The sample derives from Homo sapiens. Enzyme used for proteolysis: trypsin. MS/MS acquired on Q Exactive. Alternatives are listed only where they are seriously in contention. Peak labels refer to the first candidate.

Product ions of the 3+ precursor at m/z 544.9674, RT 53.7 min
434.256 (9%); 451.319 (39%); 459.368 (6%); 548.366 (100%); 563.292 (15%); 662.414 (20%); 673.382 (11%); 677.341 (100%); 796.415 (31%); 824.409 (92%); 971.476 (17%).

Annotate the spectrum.
| m/z | ion |
|---|---|
| 451.319 | y(1) |
| 548.366 | y(2) |
| 662.414 | y(3) |
| 434.256 | b(1) |
| 677.341 | b(3) |
| 824.409 | b(4) |
| 971.476 | b(5) |
| 796.415 | a(4) |

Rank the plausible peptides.
[TMTpro]-EENFFNPK[TMTpro]
P(correct): 0.99
Alternative assignments: none in contention

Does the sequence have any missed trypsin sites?
Zero missed sites.

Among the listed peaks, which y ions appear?
y1, y2 and y3.